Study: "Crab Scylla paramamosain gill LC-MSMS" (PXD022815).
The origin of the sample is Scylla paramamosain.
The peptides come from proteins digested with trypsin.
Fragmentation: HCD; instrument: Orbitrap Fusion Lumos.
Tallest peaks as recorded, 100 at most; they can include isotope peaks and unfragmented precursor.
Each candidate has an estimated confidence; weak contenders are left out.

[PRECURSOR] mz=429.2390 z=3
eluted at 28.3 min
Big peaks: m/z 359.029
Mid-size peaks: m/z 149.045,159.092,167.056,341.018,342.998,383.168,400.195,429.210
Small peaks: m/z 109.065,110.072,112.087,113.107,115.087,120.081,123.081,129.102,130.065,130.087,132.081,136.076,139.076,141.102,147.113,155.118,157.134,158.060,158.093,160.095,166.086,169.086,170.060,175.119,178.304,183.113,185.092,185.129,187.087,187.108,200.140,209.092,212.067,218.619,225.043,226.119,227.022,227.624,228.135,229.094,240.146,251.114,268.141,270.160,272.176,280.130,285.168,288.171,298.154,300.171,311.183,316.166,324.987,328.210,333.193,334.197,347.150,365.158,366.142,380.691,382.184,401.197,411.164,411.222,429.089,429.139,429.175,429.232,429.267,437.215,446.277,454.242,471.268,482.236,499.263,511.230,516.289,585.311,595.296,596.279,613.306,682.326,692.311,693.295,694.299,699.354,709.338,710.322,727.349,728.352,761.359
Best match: QRDVNNILWK
Certainty: firm, 99%
PTMs: none
Intensity explained: 26%
Neutral mass: 1284.695 Da
Assignments: 159.092 immonium W, 400.195 b3, 383.168 b3-NH3, 333.193 y2, 147.113 y1, 130.087 y1-NH3, 613.306 b5, 268.141 b2-NH3, 129.102 y1-H2O, 710.322 b6-NH3, 727.349 b6, 499.263 b4, 316.166 y2-NH3, 596.279 b5-NH3, 699.354 a6, 471.268 a4, 482.236 b4-NH3, 446.277 y3, 298.154 b5-H2O²⁺, 285.168 b2, 585.311 a5, 595.296 b5-H2O, 382.184 b3-H2O, 709.338 b6-H2O, 334.197 y2 13C, 112.087 immonium R-NH3, 728.352 b6 13C, 160.095 immonium W 13C, 401.197 b3 13C